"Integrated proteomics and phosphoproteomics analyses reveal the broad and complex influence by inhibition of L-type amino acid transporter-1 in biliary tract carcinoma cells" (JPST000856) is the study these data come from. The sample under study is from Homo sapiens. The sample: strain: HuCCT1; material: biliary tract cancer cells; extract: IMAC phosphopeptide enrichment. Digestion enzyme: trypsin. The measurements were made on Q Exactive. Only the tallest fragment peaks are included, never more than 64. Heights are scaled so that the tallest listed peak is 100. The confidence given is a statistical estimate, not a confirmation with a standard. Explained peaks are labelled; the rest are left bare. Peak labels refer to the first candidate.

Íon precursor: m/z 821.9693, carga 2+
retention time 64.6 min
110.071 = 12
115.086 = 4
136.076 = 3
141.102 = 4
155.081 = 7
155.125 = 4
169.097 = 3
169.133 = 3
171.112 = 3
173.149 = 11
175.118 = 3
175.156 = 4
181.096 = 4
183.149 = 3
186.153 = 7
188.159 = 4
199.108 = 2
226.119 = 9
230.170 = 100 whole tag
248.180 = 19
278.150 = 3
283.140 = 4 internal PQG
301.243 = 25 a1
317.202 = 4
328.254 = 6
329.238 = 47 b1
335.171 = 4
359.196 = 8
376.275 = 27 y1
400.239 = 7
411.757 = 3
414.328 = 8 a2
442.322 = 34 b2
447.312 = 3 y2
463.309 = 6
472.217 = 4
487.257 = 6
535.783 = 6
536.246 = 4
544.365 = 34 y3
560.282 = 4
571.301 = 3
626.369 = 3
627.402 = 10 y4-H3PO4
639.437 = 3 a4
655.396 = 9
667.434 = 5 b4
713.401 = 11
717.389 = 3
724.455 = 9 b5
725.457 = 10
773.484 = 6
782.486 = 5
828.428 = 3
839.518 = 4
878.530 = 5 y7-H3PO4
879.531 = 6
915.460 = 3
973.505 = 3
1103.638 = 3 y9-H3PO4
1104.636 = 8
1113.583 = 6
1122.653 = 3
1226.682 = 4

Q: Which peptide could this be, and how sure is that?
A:
* [+229.1629]-VLPQGPPT[+79.9663]PAK[+229.1629], near certain